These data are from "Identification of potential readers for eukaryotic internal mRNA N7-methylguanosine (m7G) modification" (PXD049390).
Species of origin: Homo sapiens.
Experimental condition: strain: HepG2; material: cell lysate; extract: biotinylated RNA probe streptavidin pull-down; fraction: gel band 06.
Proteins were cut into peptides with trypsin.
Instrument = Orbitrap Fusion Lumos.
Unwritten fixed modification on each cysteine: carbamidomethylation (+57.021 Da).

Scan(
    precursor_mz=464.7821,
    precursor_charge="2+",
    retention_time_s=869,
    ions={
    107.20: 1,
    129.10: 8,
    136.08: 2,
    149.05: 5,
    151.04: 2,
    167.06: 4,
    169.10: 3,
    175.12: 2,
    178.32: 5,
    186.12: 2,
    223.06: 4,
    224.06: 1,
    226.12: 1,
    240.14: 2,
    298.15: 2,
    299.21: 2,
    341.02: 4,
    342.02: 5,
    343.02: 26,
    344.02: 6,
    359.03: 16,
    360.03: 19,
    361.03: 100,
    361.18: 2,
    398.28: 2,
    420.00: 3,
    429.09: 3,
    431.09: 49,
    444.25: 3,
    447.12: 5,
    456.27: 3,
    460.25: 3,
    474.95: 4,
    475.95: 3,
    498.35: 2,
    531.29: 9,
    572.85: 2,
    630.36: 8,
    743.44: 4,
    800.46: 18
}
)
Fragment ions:
* 175.12 = y1+ +R
* 361.18 = y3+ +GE
* 460.25 = y4+ +V
* 531.29 = y5+ +A
* 630.36 = y6+ +V
* 743.44 = y7+ +L
* 800.46 = y8+ +G
* 186.12 = b2+ +KG
* 299.21 = b3+ +L
* 398.28 = b4+ +V
* 169.10 = b2-NH3+
* 456.27 = precursor-NH3++
Peptide call: KGLVAVGER
Est. probability: 0.99
Formula: C40H73N13O12
Calculated mass: 927.5502 Da
Matched intensity: 17%
Backbone bonds with an ion: 7 of 8
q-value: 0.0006
Protein match: Protein SON (SON, P18583)
Position in protein: 2344-2352
Precursor neutral mass: 927.550 Da